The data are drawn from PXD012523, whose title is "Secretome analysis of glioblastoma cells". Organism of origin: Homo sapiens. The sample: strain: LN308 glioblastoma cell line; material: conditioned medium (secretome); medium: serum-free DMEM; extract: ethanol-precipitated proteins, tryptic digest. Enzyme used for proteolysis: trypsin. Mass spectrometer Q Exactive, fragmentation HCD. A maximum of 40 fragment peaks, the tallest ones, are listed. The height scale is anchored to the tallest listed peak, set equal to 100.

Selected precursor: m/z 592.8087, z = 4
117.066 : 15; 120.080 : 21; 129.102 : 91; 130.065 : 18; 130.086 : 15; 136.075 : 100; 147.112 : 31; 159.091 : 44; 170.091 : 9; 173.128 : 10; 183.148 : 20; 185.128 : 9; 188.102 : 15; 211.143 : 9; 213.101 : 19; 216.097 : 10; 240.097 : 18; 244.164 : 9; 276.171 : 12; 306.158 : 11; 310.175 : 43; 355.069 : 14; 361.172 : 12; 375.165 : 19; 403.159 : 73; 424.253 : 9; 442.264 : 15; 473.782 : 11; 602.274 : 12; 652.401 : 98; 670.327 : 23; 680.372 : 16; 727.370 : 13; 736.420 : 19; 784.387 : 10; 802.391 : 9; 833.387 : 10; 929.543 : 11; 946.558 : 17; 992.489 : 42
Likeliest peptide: (cam)-SAEKEISLWFKPEELVDYK (35%)
Peak annotations:
136.08 → Y immonium
129.10 → y1-H2O+
159.09 → W immonium
310.18 → y2+
992.49 → y8+
147.11 → y1+
120.08 → F immonium
213.10 → y3++
130.09 → y1-NH3+
117.07 → a1+
188.10 → a2+
727.37 → y11++
602.27 → b5+
276.17 → internal FK
784.39 → b7-H2O+
216.10 → b2+
802.39 → b7+